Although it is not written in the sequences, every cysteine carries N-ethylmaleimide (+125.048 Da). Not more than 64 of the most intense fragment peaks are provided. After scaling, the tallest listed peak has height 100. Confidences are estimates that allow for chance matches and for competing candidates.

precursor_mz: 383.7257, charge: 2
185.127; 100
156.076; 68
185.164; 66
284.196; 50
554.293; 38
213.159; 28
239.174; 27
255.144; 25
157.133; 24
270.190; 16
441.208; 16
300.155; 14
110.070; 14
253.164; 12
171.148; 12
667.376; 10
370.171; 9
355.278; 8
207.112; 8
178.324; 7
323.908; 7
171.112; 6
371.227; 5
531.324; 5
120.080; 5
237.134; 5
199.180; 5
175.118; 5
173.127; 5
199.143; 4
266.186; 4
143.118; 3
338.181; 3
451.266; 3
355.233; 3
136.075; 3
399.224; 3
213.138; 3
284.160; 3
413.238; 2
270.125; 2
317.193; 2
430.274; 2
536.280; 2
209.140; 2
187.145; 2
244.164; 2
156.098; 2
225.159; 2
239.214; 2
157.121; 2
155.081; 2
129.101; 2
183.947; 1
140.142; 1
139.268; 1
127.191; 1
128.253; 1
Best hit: VLLADVH
Estimated probability: 99%
Other contenders: n/a
Modifications: none
Molecular formula: C35H59N9O10
Theoretical neutral mass: 765.4385 Da
Precursor mass error: -2.1 ppm
Explained intensity: 64%
Observed mass: 765.437 Da
Termini: one end was not made by the enzyme
What each peak is:
185.127; 100 <LA internal>
156.076; 68 <y1>
185.164; 66 <a2>
284.196; 50 <unassigned>
554.293; 38 <y5>
213.159; 28 <b2>
239.174; 27 <unassigned>
255.144; 25 <y2>
157.133; 24 <LA-CO internal>
270.190; 16 <unassigned>
441.208; 16 <y4>
300.155; 14 <LAD internal>
110.070; 14 <immonium H>
253.164; 12 <unassigned>
171.148; 12 <unassigned>
667.376; 10 <y6>
370.171; 9 <y3>
355.278; 8 <unassigned>
207.112; 8 <unassigned>
178.324; 7 <unassigned>
323.908; 7 <unassigned>
171.112; 6 <unassigned>
371.227; 5 <unassigned>
531.324; 5 <unassigned>
120.080; 5 <unassigned>
237.134; 5 <y2-H2O>
199.180; 5 <unassigned>
175.118; 5 <unassigned>
173.127; 5 <unassigned>
199.143; 4 <unassigned>
266.186; 4 <unassigned>
143.118; 3 <unassigned>
338.181; 3 <unassigned>
451.266; 3 <unassigned>
355.233; 3 <unassigned>
136.075; 3 <unassigned>
399.224; 3 <LADV internal>
213.138; 3 <unassigned>
284.160; 3 <unassigned>
413.238; 2 <LLAD internal>
270.125; 2 <unassigned>
317.193; 2 <unassigned>
430.274; 2 <unassigned>
536.280; 2 <y5-H2O>
209.140; 2 <unassigned>
187.145; 2 <unassigned>
244.164; 2 <unassigned>
156.098; 2 <unassigned>
225.159; 2 <unassigned>
239.214; 2 <unassigned>
157.121; 2 <unassigned>
155.081; 2 <unassigned>
129.101; 2 <unassigned>
183.947; 1 <unassigned>
140.142; 1 <unassigned>
139.268; 1 <unassigned>
127.191; 1 <unassigned>
128.253; 1 <unassigned>

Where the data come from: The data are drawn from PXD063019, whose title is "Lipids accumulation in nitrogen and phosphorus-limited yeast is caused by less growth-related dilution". Species in the dataset: Yarrowia lipolytica and Rhodotorula toruloides. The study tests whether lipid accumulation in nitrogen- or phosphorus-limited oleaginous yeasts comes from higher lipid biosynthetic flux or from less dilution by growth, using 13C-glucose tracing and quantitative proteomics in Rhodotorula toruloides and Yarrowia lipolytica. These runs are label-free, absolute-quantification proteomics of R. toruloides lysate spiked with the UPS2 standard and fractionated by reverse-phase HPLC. Experimental condition: strain: IFO0880; material: cells; method: label-free data-dependent acquisition, Orbitrap Fusion Lumos. Digestion was done with trypsin. Note that fragmentation was by HCD.